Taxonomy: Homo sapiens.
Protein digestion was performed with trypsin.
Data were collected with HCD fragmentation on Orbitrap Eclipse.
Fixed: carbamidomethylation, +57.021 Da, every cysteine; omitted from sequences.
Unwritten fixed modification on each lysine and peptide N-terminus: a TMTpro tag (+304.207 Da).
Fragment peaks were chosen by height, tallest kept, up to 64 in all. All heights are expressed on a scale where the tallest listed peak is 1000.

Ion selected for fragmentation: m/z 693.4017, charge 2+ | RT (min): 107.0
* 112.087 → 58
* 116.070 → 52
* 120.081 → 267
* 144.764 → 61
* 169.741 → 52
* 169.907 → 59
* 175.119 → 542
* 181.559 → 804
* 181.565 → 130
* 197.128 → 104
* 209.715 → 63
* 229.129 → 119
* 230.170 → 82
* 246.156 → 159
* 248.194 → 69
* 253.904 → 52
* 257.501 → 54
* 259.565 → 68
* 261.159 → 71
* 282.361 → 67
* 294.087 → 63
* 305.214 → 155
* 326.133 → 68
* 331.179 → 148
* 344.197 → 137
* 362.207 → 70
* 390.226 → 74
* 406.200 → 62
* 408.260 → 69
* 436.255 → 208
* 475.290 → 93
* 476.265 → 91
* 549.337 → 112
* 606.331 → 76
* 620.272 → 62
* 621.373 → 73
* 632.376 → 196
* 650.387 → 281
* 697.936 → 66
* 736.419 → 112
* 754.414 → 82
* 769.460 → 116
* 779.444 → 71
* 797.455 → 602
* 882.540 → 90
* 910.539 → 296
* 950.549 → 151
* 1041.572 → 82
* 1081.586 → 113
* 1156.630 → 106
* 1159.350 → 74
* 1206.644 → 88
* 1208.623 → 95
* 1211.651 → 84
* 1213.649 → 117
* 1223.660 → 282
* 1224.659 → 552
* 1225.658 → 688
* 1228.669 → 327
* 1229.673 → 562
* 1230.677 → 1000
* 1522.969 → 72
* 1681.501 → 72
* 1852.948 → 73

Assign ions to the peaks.
- b4, 797.455
- y1, 175.119
- b5, 910.539
- b3, 650.387
- Imm-F, 120.081
- b1, 436.255
- b3-H2O, 632.376
- y2, 246.156
- tag ion, 305.214
- y8, 950.549
- internal LTF-H2O, 344.197
- y2-NH3, 229.129
- a4, 769.460
- y6, 736.419
- b2, 549.337
- internal LTFI, 475.290
- y4, 476.265
- a5, 882.540
- b6, 1041.572
- b4-H2O, 779.444
- internal LTF, 362.207
- a1, 408.260
- Imm-R-NH3, 112.087

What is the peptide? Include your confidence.
MLTFIMVAR
Assignment confidence: near certain, 99%
Competing matches: nothing close

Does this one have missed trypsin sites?
Count: 0.

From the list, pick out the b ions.
b1, b2, b3, b4, b5 and b6.

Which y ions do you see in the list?
y1, y2, y4, y6 and y8.